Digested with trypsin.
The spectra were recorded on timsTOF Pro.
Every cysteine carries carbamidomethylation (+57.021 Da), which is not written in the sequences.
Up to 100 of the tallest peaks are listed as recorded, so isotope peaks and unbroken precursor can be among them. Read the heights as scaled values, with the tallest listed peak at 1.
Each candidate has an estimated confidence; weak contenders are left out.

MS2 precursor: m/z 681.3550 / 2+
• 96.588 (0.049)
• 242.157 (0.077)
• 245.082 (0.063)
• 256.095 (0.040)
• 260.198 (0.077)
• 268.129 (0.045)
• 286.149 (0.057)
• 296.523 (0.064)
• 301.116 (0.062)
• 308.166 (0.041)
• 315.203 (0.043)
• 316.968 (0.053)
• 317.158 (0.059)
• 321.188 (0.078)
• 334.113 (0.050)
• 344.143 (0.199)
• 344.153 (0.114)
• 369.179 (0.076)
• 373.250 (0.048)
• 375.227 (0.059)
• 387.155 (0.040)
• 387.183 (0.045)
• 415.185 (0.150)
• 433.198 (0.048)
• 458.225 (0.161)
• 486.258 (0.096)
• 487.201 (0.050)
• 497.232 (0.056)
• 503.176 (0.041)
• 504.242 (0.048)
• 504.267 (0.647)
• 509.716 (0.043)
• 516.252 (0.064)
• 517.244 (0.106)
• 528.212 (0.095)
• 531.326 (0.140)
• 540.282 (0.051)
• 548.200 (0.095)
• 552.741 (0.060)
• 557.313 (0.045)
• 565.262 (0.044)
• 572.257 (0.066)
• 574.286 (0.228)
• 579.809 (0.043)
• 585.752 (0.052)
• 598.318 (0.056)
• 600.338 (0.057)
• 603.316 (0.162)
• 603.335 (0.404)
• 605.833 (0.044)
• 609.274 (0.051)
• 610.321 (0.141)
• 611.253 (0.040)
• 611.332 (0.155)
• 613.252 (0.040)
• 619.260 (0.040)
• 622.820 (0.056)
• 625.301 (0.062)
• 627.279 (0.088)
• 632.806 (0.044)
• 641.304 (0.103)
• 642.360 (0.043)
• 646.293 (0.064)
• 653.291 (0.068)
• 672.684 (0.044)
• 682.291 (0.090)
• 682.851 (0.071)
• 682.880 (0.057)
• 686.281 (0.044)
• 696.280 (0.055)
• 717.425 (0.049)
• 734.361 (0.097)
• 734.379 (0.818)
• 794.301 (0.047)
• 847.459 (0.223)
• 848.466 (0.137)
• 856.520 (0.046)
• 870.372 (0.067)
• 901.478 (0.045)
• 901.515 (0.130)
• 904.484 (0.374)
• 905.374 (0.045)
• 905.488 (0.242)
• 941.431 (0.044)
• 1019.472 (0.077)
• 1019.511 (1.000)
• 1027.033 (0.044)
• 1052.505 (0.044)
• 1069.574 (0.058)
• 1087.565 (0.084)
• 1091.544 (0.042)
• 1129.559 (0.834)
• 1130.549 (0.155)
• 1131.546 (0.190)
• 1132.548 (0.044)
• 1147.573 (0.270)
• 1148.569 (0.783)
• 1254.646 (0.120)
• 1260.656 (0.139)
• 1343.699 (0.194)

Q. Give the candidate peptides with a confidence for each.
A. TLQDGLMVEDLK
Match probability: 99%

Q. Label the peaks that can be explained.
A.
- y9, 1019.511
- y10-H2O, 1129.559
- y6, 734.379
- y4, 504.267
- y5, 603.335
- y8, 904.484
- y10, 1147.573
- y8 iso1, 905.488
- y10 2+, 574.286
- y7, 847.459
- y10-NH3 iso1, 1131.546
- b4, 458.225
- y10-NH3, 1130.549
- b6-H2O, 610.321
- y11, 1260.656
- y7 iso1, 848.466
- y4-H2O, 486.258
- y2, 260.198
- int. QDG, 301.116
- y3, 375.227
- b5-H2O, 497.232
- y10-NH3 iso2, 1132.548
- a3, 315.203